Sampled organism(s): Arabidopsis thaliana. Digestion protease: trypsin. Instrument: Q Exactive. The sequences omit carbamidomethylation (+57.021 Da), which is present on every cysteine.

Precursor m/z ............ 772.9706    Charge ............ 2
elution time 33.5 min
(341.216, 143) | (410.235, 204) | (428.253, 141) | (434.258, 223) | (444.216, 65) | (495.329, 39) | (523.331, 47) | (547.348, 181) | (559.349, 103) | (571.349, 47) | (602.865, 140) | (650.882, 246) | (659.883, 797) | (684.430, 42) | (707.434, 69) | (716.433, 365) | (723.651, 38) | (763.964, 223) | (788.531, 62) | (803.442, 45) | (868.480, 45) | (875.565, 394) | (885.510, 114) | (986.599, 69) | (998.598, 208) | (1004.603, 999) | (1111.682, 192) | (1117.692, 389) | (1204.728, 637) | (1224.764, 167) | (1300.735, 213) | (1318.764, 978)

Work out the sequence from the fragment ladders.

The precursor has m/z 772.9706 and charge 2+, which gives a neutral mass of 1543.927 Da.

y series read C-terminus first; origin at water plus a proton (19.018):
y? 434.258: +415.240 = a gap, not read here
y? 547.348: +113.090 = L/I
y? 788.531: +241.183 = maybe K + L/I; order not shown
y? 875.565: +87.034 = S
y? 1004.603: +129.038 = E
y? 1117.692: +113.089 = L/I
y? 1204.728: +87.036 = S
y? 1318.764: +114.036 = N
Spacing between the final y ion and MH+: 226.17 = a gap consistent with L/I + L/I

For the b series, read from the N-terminus and start from a proton (1.007):
b? 341.216: +340.209 = a gap, not read here
b? 428.253: +87.037 = S
b? 885.510: +457.257 = a gap, not read here
b? 998.598: +113.088 = L/I
b? 1111.682: +113.084 = L/I
b? 1224.764: +113.082 = L/I
Gap between the last b ion and the whole peptide (MH+, less water): 302.16 = a gap, not read here

Between the cleavages of b 885.510 and y 788.531, by the precursor mass: 128.10 = K

That gives {226.17}NSLESKLLL{302.16}; these steps do not settle the rest. Read L as L or I.

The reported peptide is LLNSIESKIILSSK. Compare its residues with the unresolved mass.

Gap 226.17 -> LL (226.168)
Gap 302.16 -> SSK (302.159)
Its calculated mass is 1543.919 Da, and the precursor gives 1543.927.

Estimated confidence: 99%
Identified fragments: y4 434.258; y5 547.348; y7 788.531; y8 875.565; y9 1004.603; y10 1117.692; y10 2+ 559.349; y11 1204.728; y11 2+ 602.865; y12 1318.764; y12 2+ 659.883; y13 2+ 716.433; b3 341.216; b4 428.253; b8 885.510; b9 998.598; b10 1111.682; b11 1224.764; y9-H2O 986.599; y12-H2O 2+ 650.882; y13-H2O 2+ 707.434; b5-H2O 523.331; b8-NH3 868.480; parent-H2O 2+ 763.964